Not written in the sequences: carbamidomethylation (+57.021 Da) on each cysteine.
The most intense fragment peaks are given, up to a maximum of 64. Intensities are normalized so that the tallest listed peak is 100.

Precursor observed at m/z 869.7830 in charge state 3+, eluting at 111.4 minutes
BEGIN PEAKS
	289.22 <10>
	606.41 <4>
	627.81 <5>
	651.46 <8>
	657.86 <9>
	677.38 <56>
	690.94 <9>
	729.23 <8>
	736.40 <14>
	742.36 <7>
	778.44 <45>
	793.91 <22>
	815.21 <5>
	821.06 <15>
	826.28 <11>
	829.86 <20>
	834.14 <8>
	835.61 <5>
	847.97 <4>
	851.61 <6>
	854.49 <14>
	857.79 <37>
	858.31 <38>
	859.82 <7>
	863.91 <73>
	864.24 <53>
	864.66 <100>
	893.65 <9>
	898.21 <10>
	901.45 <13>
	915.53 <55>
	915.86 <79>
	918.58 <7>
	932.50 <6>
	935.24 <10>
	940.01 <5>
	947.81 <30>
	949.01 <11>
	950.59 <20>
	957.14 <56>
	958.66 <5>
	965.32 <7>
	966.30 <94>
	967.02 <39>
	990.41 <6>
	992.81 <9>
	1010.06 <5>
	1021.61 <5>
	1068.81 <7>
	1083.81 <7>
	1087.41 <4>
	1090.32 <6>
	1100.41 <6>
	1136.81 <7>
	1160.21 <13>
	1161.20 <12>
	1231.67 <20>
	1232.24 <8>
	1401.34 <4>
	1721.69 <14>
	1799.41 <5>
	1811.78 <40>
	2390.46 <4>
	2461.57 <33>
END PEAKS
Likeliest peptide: NRGDVPLEHLAVVADAATTPYQAAK (confidence 90%)
Chemical formula: C114H183N33O37 | Matched intensity: 38% | Cleavages seen: 8 of 24 | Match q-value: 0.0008 | Protein: alcohol dehydrogenase (had, A0A975GQ62) | Location: 150-174 | Taxon: Desulfonema magnum | Precursor neutral mass: 2606.327 Da | Stretches of unproven order: N1-A14, A17-T18, P20-Q22
Peak annotations: b19++ (966.30), b18++ (915.86), y6 (677.38), b19-H2O++ (957.14), y7 (778.44), b24 (2461.57), b15++ (793.91), b16++ (829.86), y9 (950.59), b14++ (736.40), b22++ or y23-H2O++ (1160.21), y3 (289.22), y11 (1136.81), y9-H2O (932.50), y10 (1021.61), b23 (2390.46)

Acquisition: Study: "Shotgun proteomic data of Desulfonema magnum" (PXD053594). Sample from Desulfonema magnum str. Montpellier. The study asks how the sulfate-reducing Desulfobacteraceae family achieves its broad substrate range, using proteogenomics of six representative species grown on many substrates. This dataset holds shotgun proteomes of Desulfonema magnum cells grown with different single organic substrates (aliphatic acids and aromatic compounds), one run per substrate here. Conditions of this sample: material: cells; medium: benzoate; extract: whole-cell lysate, in-solution tryptic digest (shotgun). The enzyme used for digestion was trypsin. Spectra were acquired on Bruker Daltonics amaZon series. MS2 resolution: low (0.5 m/z tolerance).